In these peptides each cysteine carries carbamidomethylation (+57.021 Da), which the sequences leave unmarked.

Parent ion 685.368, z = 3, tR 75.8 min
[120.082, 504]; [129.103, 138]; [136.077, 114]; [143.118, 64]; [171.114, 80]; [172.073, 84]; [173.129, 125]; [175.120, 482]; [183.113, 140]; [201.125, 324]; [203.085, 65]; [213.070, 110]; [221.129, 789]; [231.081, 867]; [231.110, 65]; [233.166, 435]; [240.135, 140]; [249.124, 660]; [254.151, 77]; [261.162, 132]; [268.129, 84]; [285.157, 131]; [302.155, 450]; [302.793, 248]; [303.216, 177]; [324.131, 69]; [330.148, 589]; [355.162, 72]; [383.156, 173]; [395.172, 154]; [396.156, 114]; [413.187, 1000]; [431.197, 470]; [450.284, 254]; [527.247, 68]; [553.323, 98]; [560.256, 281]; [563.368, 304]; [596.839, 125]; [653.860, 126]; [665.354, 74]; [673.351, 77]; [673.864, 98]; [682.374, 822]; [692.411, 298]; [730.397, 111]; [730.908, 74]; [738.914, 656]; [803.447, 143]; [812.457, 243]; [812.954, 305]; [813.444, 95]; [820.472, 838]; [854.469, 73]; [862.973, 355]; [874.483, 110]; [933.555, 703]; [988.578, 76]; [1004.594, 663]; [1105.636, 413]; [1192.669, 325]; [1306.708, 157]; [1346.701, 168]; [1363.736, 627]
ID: [Formyl]-MAVTFIGNSTAIQELFKR
Match confidence: 85%
Also possible: other (confidence 15%)
Modifications: formylation on the N-terminus | Formula: C92H148N24O27S | Calculated mass: 2053.0666 Da | Explained intensity: 88%
Peak assignments: 120.082 [F immonium]; 143.118 [internal AV-CO]; 171.114 [internal AV]; 172.073 [internal GN]; 173.129 [internal VT-CO]; 175.120 [y1]; 183.113 [internal VT-H2O]; 201.125 [internal VT]; 203.085 [a2]; 213.070 [b2-H2O]; 221.129 [internal TF-CO]; 231.081 [b2]; 233.166 [internal FI-CO]; 249.124 [internal TF]; 261.162 [internal FI]; 285.157 [internal IGN]; 302.155 [a3]; 303.216 [y2]; 330.148 [b3]; 413.187 [b4-H2O]; 431.197 [b4]; 450.284 [y3]; 553.323 [y9^2]; 560.256 [b5-H2O]; 563.368 [y4]; 596.839 [y10^2]; 653.860 [y11^2]; 673.864 [y12-NH3^2]; 682.374 [y12^2]; 692.411 [y5]; 730.397 [y13-NH3^2]; 738.914 [y13^2]; 803.447 [y6-NH3]; 812.457 [y14^2]; 812.954 [y14^2 iso1]; 820.472 [y6]; 862.973 [y15^2]; 933.555 [y7]; 1004.594 [y8]; 1105.636 [y9]; 1192.669 [y10]; 1306.708 [y11]; 1346.701 [y12-NH3]; 1363.736 [y12]

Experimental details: The study's record names Mus musculus and Rattus norvegicus. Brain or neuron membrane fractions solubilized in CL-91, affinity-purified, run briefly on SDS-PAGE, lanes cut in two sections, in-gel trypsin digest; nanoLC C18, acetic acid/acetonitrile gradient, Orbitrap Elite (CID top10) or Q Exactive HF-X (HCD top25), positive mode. enzyme=trypsin. Ion dissociation was performed by HCD.